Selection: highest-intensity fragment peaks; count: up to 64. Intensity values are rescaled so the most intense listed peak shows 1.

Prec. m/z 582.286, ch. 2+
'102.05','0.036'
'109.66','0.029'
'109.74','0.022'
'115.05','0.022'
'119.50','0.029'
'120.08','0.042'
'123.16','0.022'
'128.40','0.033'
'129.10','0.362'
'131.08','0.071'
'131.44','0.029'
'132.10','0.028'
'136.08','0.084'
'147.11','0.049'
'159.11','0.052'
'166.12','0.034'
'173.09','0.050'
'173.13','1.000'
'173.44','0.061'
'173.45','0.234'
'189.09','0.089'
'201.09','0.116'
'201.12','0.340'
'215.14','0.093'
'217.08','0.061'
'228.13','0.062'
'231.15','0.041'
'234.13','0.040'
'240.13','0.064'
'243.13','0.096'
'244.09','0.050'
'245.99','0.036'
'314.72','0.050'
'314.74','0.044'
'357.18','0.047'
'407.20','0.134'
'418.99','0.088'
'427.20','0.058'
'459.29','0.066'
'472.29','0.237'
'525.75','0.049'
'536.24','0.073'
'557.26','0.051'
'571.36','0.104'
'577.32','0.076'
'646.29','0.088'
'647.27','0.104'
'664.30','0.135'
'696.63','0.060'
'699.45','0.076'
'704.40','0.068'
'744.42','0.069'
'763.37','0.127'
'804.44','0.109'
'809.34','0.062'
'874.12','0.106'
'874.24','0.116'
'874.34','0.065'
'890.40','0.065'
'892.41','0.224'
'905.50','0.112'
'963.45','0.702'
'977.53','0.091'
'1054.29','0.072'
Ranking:
1. SIAEVQEMEK	99%
Intensity explained: 53% | Bond coverage: 7 of 9 | Observed mass: 1162.557 Da | Order not fixed by the main ion series: S1-I2, M8-E9
Marked peaks:
ion	m/z
y1	147.11
y3	407.20
y4	536.24
y5	664.30
y6	763.37
y7	892.41
y8	963.45
b2	201.12
y1-H2O	129.10
y5-H2O	646.29
y5-NH3	647.27
a2	173.13
int(AE-CO)	173.09
int(AE)	201.09
int(VQ)	228.13
int(EVQ)	357.18
imm(E)	102.05

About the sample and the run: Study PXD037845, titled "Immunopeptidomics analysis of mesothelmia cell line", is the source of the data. Material from Homo sapiens was analysed. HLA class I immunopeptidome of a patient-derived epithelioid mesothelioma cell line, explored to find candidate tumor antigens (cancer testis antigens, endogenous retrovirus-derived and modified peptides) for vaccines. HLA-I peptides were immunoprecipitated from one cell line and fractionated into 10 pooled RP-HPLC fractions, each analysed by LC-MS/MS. Enzyme field: none; sample not digested. Measurements were performed with Orbitrap Fusion as the instrument.